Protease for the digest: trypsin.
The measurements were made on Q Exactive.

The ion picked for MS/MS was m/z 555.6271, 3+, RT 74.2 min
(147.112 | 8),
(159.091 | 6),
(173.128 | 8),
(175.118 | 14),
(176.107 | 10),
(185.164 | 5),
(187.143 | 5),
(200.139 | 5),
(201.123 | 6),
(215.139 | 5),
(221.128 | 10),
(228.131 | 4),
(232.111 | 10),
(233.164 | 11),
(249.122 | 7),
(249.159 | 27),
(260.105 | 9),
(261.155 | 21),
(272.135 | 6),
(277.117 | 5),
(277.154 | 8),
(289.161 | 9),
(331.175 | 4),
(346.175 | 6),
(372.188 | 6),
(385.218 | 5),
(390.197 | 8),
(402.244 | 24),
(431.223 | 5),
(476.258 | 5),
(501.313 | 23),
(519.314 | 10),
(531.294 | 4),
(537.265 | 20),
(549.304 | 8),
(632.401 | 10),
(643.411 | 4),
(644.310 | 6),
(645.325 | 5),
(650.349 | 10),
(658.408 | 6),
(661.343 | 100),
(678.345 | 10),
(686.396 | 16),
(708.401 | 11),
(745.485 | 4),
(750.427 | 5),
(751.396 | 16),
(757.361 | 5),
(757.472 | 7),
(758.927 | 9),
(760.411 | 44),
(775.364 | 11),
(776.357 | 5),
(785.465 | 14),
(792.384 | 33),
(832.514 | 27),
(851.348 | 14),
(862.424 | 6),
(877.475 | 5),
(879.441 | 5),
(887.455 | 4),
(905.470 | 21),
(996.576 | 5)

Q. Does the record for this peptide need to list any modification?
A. Yes, it has carbamidomethylation on C10.

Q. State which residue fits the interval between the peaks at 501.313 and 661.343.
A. gap=160.030; residue=cysteine (C) with carbamidomethylation; residue mass=160.031

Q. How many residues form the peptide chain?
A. 14 residues long.

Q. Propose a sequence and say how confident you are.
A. KTATFENIVC[Carbamidomethyl]VLNR
P(correct): 90%
Other contenders: none

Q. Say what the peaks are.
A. {"175.118": "y1", "221.128": "int(TF-CO)", "232.111": "int(VC[Carbamidomethyl]-CO)", "249.122": "int(TF)", "260.105": "int(VC[Carbamidomethyl])", "272.135": "y2-NH3", "277.117": "int(FE)", "289.161": "y2", "331.175": "y5++", "385.218": "y3-NH3", "402.244": "y3", "501.313": "y4", "531.294": "b5-H2O", "549.304": "b5", "644.310": "y5-NH3", "650.349": "a6", "661.343": "y5", "678.345": "b6", "760.411": "y6", "775.364": "b7-NH3", "792.384": "b7", "877.475": "a8", "887.455": "b8-H2O", "905.470": "b8"}